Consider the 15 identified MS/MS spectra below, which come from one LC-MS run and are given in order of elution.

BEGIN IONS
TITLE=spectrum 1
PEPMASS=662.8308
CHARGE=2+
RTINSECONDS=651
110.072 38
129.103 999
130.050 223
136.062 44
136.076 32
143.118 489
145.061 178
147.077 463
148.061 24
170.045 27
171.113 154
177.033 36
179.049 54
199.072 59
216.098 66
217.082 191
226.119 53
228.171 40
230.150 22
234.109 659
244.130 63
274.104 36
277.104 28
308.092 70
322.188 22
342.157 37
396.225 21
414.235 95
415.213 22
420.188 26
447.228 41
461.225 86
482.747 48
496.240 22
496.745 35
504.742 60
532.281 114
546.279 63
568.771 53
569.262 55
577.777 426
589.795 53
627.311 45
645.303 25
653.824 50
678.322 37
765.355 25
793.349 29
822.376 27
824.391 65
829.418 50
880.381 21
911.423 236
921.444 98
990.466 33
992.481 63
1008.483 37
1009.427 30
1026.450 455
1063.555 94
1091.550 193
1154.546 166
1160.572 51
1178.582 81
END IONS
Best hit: AVKDSGRDYVSQ (99%)
Peak annotations: 130.050 y(1)-NH3 | 136.076 imm(Y) | 143.118 a(2) | 145.061 int. SG | 147.077 y(1) | 171.113 b(2) | 216.098 y(2)-H2O | 217.082 y(2)-NH3 | 228.171 int. VK | 234.109 y(2) | 244.130 int. KD | 396.225 b(4)-H2O | 414.235 b(4) | 415.213 b(8) 2+ | 496.240 y(4) | 496.745 b(9) 2+ | 546.279 b(10) 2+ | 568.771 y(10)-H2O 2+ | 569.262 y(10)-NH3 2+ | 577.777 y(10) 2+ | 589.795 b(11) 2+ | 627.311 y(11) 2+ | 653.824 prec-H2O 2+ | 824.391 y(7) | 829.418 b(8) | 911.423 y(8) | 992.481 b(9) | 1009.427 y(9)-NH3 | 1026.450 y(9) | 1063.555 a(10) | 1091.550 b(10) | 1154.546 y(10) | 1160.572 b(11)-H2O | 1178.582 b(11)

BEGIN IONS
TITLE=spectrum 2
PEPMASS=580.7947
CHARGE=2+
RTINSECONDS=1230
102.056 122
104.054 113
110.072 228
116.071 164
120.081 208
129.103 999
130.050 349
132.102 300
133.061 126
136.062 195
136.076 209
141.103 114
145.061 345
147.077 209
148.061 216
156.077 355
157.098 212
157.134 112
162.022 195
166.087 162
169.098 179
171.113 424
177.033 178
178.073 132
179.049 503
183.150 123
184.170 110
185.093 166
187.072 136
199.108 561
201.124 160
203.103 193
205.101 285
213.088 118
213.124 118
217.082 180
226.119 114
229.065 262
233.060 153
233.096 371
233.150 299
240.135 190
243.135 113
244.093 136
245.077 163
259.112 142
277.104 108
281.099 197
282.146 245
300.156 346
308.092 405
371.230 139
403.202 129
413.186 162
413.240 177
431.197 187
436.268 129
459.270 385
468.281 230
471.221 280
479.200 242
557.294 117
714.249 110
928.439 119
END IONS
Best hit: KELADENQTL (90%)
Peak annotations: 102.056 imm(E) | 132.102 y(1) | 233.150 y(2) | 240.135 b(2)-H2O | 371.230 b(3) | 557.294 b(5) | 928.439 b(8)

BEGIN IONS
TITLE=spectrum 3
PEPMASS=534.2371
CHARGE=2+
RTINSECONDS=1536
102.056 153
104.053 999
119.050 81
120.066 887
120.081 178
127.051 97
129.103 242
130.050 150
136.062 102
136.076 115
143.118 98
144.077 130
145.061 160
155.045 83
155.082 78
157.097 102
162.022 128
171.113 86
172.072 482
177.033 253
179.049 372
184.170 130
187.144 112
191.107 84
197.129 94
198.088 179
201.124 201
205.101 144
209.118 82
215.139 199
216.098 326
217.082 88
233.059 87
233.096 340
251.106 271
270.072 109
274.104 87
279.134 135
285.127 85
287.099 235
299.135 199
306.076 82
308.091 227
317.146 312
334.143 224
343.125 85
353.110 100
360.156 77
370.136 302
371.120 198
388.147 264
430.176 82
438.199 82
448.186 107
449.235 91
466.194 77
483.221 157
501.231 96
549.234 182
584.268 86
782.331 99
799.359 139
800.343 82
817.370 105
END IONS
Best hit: NGDTITNTMT (99%)
Peak annotations: 102.056 y(1)-H2O | 104.053 imm(M) | 120.066 y(1) | 144.077 a(2) | 155.045 b(2)-NH3 | 172.072 b(2) | 187.144 int. TI-CO | 197.129 int. TI-H2O | 198.088 int. TN-H2O | 215.139 int. TI | 216.098 int. TN | 217.082 int. DT | 233.096 y(2)-H2O | 251.106 y(2) | 270.072 b(3)-NH3 | 274.104 int. GDT | 287.099 b(3) | 299.135 int. TNT-H2O | 317.146 int. TNT | 334.143 y(3)-H2O | 370.136 b(4)-H2O | 371.120 b(4)-NH3 | 388.147 b(4) | 448.186 y(4)-H2O | 466.194 y(4) | 483.221 b(5)-H2O | 501.231 b(5) | 549.234 y(5)-H2O | 584.268 b(6)-H2O | 799.359 b(8)-H2O | 800.343 b(8)-NH3 | 817.370 b(8)

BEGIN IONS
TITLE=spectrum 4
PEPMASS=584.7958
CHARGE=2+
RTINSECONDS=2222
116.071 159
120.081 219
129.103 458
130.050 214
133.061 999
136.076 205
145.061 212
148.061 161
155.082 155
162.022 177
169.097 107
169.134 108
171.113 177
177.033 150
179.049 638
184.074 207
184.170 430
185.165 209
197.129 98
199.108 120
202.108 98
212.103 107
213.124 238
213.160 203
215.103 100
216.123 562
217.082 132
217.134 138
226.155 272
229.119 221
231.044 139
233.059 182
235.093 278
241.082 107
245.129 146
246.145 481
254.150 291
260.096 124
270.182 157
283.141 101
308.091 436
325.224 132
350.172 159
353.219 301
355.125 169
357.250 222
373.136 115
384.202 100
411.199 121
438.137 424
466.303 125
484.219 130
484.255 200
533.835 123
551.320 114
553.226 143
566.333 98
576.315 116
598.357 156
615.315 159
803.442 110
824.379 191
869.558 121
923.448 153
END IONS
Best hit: EENPTPGVVIN (99%)
Peak annotations: 133.061 y(1) | 229.119 y(2)-NH3 | 241.082 b(2)-H2O | 246.145 y(2) | 254.150 int. PGV | 353.219 int. PGVV | 355.125 b(3)-H2O | 373.136 b(3) | 466.303 int. PGVVI | 551.320 int. PTPGVV | 553.226 b(5)-H2O | 598.357 y(6) | 824.379 b(8) | 923.448 b(9)

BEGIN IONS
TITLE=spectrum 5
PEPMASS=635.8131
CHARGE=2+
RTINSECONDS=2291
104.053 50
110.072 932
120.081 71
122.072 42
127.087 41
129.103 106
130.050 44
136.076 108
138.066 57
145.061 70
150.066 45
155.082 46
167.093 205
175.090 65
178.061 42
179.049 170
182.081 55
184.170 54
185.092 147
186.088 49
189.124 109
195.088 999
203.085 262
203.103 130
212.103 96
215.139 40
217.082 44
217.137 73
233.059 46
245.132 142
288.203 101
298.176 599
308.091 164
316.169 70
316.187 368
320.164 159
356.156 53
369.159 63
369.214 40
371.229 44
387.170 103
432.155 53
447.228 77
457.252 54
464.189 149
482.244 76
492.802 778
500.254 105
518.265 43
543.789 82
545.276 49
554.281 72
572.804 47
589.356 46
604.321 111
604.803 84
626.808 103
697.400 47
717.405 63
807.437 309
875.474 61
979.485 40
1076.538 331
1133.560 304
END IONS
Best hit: HGPGDIRLENY (99%)
Peak annotations: 110.072 imm(H) | 136.076 imm(Y) | 167.093 a(2) | 182.081 y(1) | 195.088 b(2) | 212.103 int. GPG | 464.189 b(5) | 545.276 b(10) 2+ | 626.808 prec-H2O 2+ | 807.437 y(6) | 979.485 y(8) | 1076.538 y(9) | 1133.560 y(10)

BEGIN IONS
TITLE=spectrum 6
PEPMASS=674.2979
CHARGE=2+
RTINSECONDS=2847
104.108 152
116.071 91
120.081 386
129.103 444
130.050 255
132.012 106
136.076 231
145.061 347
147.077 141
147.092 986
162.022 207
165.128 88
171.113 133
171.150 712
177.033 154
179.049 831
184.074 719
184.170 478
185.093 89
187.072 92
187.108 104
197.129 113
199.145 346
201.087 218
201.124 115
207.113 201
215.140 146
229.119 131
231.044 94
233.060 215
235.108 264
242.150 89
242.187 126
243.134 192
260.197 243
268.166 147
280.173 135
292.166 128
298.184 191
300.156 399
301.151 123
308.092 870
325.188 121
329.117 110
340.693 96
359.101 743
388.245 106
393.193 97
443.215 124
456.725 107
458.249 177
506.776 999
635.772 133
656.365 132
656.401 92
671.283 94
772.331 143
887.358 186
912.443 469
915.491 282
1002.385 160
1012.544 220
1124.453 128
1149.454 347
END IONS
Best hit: VVFDDTYDRSM (99%)
Peak annotations: 120.081 imm(F) | 136.076 imm(Y) | 171.150 a(2) | 199.145 b(2) | 393.193 y(3) | 671.283 y(5) | 772.331 y(6) | 887.358 y(7) | 1002.385 y(8) | 1149.454 y(9)

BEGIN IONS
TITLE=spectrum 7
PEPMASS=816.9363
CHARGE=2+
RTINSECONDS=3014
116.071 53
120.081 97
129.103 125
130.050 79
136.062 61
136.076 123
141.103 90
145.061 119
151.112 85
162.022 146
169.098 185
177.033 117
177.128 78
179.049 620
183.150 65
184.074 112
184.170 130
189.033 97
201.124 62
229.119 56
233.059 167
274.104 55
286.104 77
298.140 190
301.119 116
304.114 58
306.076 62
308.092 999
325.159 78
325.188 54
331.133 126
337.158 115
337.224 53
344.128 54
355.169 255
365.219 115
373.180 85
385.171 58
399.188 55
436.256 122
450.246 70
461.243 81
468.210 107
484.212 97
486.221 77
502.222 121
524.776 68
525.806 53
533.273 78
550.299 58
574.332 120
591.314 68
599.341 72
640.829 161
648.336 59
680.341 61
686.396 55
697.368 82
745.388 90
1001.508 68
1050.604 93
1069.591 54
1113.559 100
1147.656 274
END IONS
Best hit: PAETSPPPVAPKPMTL (90%)
Peak annotations: 141.103 a(2) | 169.098 b(2) | 298.140 b(3) | 399.188 b(4) | 461.243 y(4) | 468.210 b(5)-H2O | 486.221 b(5) | 525.806 y(10) 2+ | 574.332 y(11) 2+ | 686.396 y(6) | 1050.604 y(10) | 1147.656 y(11)

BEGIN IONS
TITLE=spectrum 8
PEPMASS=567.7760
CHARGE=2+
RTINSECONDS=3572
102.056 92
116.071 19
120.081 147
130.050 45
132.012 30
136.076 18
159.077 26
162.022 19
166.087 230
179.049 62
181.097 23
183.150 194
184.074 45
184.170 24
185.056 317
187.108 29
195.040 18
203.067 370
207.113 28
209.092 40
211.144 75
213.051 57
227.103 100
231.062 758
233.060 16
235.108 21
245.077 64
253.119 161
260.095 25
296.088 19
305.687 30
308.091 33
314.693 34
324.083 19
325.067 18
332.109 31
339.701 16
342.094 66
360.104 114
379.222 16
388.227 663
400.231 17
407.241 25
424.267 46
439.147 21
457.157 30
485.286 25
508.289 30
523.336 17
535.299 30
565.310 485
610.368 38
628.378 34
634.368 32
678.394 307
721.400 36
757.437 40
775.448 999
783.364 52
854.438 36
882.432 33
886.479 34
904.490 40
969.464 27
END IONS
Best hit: DDEPLGRVSF (99%)
Peak annotations: 102.056 imm(E) | 120.081 imm(F) | 166.087 y(1) | 183.150 int. PL-CO | 187.108 int. VS | 203.067 a(2) | 209.092 int. EP-H2O | 211.144 int. PL | 213.051 b(2)-H2O | 227.103 int. EP | 231.062 b(2) | 235.108 y(2)-H2O | 245.077 int. DE | 253.119 y(2) | 332.109 a(3) | 339.701 y(6) 2+ | 342.094 b(3)-H2O | 360.104 b(3) | 379.222 y(7)-H2O 2+ | 388.227 y(7) 2+ | 400.231 int. GRVS | 424.267 int. PLGR | 439.147 b(4)-H2O | 457.157 b(4) | 508.289 y(4) | 523.336 int. PLGRV | 565.310 y(5) | 610.368 int. PLGRVS | 678.394 y(6) | 757.437 y(7)-H2O | 775.448 y(7) | 783.364 b(7) | 854.438 a(8) | 882.432 b(8) | 886.479 y(8)-H2O | 904.490 y(8) | 969.464 b(9)

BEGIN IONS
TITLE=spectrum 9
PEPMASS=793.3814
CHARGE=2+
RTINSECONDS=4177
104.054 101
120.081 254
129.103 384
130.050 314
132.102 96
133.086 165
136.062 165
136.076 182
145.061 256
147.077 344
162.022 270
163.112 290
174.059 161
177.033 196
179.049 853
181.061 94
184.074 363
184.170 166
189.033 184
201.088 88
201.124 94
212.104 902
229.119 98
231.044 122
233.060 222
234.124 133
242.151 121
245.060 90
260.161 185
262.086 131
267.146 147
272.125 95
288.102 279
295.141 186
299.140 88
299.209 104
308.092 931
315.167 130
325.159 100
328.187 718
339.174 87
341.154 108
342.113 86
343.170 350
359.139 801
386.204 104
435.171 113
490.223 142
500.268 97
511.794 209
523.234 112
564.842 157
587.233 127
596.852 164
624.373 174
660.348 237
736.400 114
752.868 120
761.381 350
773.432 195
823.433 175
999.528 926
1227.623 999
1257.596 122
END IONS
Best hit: PNM[Oxidation]PMPELPRPYGA (90%)
Peak annotations: 104.054 imm(M) | 136.076 imm(Y) | 147.077 y(2) | 212.104 b(2) | 295.141 b(3)-CH4SO | 342.113 b(3)-NH3 | 359.139 b(3) | 500.268 y(9) 2+ | 523.234 b(5)-CH4SO | 587.233 b(5) | 660.348 y(6) | 761.381 prec-CH4SO 2+ | 773.432 y(7) | 999.528 y(9) | 1227.623 y(11)

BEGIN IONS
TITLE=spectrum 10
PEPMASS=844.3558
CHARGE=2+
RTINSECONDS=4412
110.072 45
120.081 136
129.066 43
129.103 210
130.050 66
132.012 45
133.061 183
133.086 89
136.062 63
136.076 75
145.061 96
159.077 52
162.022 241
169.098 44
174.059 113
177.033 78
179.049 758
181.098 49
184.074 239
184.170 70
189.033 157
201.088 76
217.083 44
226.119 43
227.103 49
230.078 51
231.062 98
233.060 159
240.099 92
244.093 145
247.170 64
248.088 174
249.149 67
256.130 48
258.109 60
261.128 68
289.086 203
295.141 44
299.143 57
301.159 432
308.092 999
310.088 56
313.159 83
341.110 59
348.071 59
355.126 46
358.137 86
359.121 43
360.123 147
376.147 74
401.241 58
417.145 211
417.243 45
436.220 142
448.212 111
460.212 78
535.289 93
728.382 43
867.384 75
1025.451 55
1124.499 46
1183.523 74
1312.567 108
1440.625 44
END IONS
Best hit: [Acetyl]-MDAGFFRGTSAEQDN (99%)
Peak annotations: 120.081 imm(F) | 133.061 y(1) | 174.059 b(1) | 230.078 y(2)-H2O | 231.062 y(2)-NH3 | 244.093 int. DAG | 248.088 y(2) | 289.086 b(2) | 358.137 y(3)-H2O | 359.121 y(3)-NH3 | 360.123 b(3) | 376.147 y(3) | 417.145 b(4) | 867.384 b(7) | 1025.451 b(9) | 1124.499 y(10) | 1183.523 b(11) | 1312.567 b(12) | 1440.625 b(13)

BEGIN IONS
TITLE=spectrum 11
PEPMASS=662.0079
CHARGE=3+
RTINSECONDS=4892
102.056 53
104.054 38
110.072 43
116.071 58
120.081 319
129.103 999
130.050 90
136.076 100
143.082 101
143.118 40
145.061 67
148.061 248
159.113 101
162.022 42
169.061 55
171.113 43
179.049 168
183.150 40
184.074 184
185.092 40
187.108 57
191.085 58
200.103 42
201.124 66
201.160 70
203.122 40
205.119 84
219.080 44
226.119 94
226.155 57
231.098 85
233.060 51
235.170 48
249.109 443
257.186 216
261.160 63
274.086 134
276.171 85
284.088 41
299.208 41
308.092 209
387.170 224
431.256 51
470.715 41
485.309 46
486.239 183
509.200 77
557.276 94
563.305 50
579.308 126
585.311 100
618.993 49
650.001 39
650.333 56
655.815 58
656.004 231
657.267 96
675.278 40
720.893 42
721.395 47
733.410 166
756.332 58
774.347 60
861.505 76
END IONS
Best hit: EGDNKMVTTFKGIKSVTE (90%)
Peak annotations: 102.056 a(1) | 104.054 imm(M) | 120.081 imm(F) | 130.050 y(1)-H2O | 148.061 y(1) | 169.061 b(2)-H2O | 231.098 y(2)-H2O | 249.109 y(2) | 284.088 b(3)-H2O | 299.208 int. KGI | 431.256 y(8) 2+ | 563.305 y(5) | 618.993 y(17) 3+ | 656.004 prec-H2O 3+ | 657.267 b(6)-H2O | 675.278 b(6) | 720.893 y(13) 2+ | 721.395 y(13) 2+ M+1 | 733.410 y(7) | 756.332 b(7)-H2O | 774.347 b(7) | 861.505 y(8)

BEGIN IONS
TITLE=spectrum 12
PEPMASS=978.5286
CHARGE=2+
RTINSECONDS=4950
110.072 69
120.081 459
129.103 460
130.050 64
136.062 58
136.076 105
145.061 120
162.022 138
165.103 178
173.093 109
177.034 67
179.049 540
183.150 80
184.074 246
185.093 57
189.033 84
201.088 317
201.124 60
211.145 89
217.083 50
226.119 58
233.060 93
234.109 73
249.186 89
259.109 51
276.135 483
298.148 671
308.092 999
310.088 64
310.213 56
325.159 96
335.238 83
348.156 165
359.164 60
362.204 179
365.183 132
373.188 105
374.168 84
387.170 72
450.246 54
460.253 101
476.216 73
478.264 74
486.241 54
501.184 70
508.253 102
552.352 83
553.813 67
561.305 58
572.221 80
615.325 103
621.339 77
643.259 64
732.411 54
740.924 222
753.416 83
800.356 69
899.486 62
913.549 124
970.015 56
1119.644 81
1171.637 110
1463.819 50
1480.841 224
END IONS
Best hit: AEFQPLVEEPKNLVKTN (90%)
Peak annotations: 120.081 imm(F) | 173.093 a(2) | 201.088 b(2) | 217.083 y(2)-NH3 | 234.109 y(2) | 310.213 int. PLV | 348.156 b(3) | 362.204 y(3) | 373.188 int. FQP | 476.216 b(4) | 552.352 int. PKNLV | 732.411 y(13)-NH3 2+ | 740.924 y(13) 2+ | 913.549 y(8) | 970.015 prec-NH3 2+ | 1171.637 y(10) | 1463.819 y(13)-NH3 | 1480.841 y(13)

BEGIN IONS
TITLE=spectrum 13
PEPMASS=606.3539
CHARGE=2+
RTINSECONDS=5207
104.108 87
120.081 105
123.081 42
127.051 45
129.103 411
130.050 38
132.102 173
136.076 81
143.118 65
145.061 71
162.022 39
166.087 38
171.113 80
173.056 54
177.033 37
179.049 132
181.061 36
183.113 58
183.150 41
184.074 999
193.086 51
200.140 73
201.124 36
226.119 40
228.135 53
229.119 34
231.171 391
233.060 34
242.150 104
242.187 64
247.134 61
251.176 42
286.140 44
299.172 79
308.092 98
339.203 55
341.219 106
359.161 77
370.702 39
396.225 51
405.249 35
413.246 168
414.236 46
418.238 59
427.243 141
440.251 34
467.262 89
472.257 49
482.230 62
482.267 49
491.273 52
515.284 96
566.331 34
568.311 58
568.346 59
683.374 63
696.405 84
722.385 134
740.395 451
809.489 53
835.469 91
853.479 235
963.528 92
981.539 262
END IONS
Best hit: GDLKTPAGLQVL (99%)
Peak annotations: 132.102 y(1) | 145.061 a(2) | 173.056 b(2) | 226.119 int. PAG | 231.171 y(2) | 242.150 int. AGL | 286.140 b(3) | 299.172 int. GLQ | 339.203 int. PAGL | 341.219 y(3)-H2O | 370.702 b(8) 2+ | 396.225 b(4)-H2O | 414.236 b(4) | 418.238 b(9)-H2O 2+ | 427.243 b(9) 2+ | 467.262 int. PAGLQ | 482.267 b(10)-H2O 2+ | 491.273 b(10) 2+ | 515.284 b(5) | 566.331 int. PAGLQV | 683.374 b(7) | 722.385 b(8)-H2O | 740.395 b(8) | 835.469 b(9)-H2O | 853.479 b(9) | 963.528 b(10)-H2O | 981.539 b(10)

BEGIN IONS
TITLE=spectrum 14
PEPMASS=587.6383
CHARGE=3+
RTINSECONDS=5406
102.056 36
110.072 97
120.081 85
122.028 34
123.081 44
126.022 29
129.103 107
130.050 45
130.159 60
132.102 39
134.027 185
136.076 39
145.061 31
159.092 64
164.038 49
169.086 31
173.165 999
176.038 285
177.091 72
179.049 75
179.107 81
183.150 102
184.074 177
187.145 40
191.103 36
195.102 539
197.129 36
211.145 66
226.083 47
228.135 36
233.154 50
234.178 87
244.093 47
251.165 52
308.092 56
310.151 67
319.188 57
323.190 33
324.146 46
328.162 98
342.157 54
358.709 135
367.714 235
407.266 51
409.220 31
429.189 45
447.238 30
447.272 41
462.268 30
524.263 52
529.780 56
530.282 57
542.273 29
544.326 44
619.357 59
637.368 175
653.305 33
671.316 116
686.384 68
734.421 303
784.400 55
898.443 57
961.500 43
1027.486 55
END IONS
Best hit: GFHSIELNEPPLVHTA (99%)
Peak annotations: 102.056 imm(E) | 110.072 imm(H) | 120.081 imm(F) | 191.103 y(2) | 310.151 y(3)-H2O | 319.188 y(6) 2+ | 324.146 b(3)-H2O | 328.162 y(3) | 342.157 b(3) | 358.709 y(7)-H2O 2+ | 367.714 y(7) 2+ | 407.266 int. PPLV | 409.220 y(4)-H2O | 429.189 b(4) | 447.272 int. PLVH | 524.263 b(5)-H2O | 542.273 b(5) | 544.326 int. PPLVH | 619.357 y(6)-H2O | 637.368 y(6) | 653.305 b(6)-H2O | 671.316 b(6) | 734.421 y(7) | 784.400 b(7) | 898.443 b(8) | 1027.486 b(9)

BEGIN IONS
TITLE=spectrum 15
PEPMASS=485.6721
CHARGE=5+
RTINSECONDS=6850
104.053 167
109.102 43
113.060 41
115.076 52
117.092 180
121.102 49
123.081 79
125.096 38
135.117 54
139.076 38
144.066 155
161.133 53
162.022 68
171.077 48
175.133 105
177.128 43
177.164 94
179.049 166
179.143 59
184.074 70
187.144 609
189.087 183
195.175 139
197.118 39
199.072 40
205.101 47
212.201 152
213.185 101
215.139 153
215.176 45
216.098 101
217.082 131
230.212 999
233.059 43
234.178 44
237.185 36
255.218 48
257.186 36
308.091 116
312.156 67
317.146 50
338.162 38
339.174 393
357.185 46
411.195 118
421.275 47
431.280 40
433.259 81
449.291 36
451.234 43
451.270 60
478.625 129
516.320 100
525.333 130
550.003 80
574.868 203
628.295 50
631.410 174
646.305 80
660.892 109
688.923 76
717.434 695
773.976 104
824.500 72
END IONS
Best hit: DTITNTMTLGDIVYKRVSKRI (90%)
Peak annotations: 104.053 imm(M) | 189.087 a(2) | 199.072 b(2)-H2O | 217.082 b(2) | 312.156 b(3)-H2O | 317.146 int. TNT | 421.275 y(10) 3+ | 478.625 y(12) 3+ | 516.320 y(13) 3+ | 525.333 y(8) 2+ | 550.003 y(14) 3+ | 574.868 y(9) 2+ | 628.295 b(6)-H2O | 631.410 y(10) 2+ | 646.305 b(6) | 688.923 y(11) 2+ | 717.434 y(12) 2+ | 773.976 y(13) 2+ | 824.500 y(14) 2+

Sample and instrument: The sample was taken from Mus musculus. A protease was not used on the sample before the peptides were measured. Tandem mass spectra were obtained by HCD.